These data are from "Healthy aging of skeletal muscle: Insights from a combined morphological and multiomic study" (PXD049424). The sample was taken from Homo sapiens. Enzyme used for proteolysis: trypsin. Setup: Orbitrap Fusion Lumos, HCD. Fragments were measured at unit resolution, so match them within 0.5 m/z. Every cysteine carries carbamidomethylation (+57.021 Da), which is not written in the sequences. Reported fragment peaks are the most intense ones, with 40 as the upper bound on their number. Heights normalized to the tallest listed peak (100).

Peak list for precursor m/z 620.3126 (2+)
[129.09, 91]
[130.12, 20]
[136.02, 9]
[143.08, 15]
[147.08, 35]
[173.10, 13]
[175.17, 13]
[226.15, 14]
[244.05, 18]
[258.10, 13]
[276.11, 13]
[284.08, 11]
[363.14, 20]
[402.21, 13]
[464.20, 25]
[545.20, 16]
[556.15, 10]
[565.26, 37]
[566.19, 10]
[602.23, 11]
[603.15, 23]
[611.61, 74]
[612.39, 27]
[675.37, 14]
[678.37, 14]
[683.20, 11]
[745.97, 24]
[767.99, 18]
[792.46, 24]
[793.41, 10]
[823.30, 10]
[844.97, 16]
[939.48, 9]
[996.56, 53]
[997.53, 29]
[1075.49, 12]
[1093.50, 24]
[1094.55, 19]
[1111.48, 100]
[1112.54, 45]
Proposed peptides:
- KDGFNITTSEK 0.99
Modified residues: none
Precursor error: -2.9 ppm
Intensity explained: 77%
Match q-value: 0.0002
Protein match: Titin (TTN, Q8WZ42)
Position in protein: 6948-6958
Stretches of unproven order: none
Labelled peaks: 129.09 -> y1-H2O, 147.08 -> y1, 226.15 -> b2-H2O, 244.05 -> b2, 258.10 -> y2-H2O, 276.11 -> y2, 284.08 -> b3-NH3, 363.14 -> y3, 464.20 -> y4, 545.20 -> b5-NH3, 556.15 -> y10++, 565.26 -> y5, 566.19 -> y5 M+1, 611.61 -> precursor-H2O++, 675.37 -> b6, 678.37 -> y6, 792.46 -> y7, 793.41 -> y7 M+1, 939.48 -> y8, 996.56 -> y9, 997.53 -> y9 M+1, 1075.49 -> b10-H2O, 1093.50 -> b10, 1094.55 -> b10 M+1, 1111.48 -> y10, 1112.54 -> y10 M+1